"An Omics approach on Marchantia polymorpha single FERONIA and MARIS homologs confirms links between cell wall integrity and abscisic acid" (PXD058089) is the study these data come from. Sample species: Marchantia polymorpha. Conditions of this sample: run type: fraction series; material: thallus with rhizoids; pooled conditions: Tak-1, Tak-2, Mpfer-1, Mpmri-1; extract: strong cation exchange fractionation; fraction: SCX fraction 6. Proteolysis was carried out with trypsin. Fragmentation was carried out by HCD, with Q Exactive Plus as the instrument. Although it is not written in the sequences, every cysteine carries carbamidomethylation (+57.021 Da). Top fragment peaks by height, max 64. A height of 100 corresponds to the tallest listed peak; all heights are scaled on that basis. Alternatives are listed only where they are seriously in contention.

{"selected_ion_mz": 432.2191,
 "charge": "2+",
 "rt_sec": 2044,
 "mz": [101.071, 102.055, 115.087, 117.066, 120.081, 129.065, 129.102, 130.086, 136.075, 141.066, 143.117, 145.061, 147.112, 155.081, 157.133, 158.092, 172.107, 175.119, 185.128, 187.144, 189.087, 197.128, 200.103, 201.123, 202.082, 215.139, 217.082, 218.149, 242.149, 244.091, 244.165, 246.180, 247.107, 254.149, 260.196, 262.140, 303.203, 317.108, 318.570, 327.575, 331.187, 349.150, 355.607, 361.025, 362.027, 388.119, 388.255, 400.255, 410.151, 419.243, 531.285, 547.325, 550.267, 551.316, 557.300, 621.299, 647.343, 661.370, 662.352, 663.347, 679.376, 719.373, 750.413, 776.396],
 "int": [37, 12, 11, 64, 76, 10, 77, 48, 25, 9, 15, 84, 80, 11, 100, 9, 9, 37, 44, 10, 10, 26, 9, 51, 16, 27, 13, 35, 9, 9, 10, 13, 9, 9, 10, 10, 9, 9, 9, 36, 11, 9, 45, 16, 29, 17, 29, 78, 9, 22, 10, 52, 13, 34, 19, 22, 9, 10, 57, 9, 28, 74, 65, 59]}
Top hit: SGGDFPGVK
Assignment confidence: strong, 90%
PTMs: none
Chemical formula: C38H58N10O13
Calculated monoisotopic mass: 862.4185 Da
Error: +6.0 ppm
Explained intensity: 44%
Cleavages seen: 8 of 8
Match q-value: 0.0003
Neutral mass: 862.424 Da
Order not shown by the fragments: none
Peaks accounted for:
ion	m/z
a2	117.07
Imm-F	120.08
y1-H2O	129.10
y1-NH3	130.09
b2	145.06
y1	147.11
b3	202.08
y2	246.18
int PGV	254.15
y3	303.20
b4	317.11
y4	400.26
y5	547.33
y6	662.35
y7	719.37
y8	776.40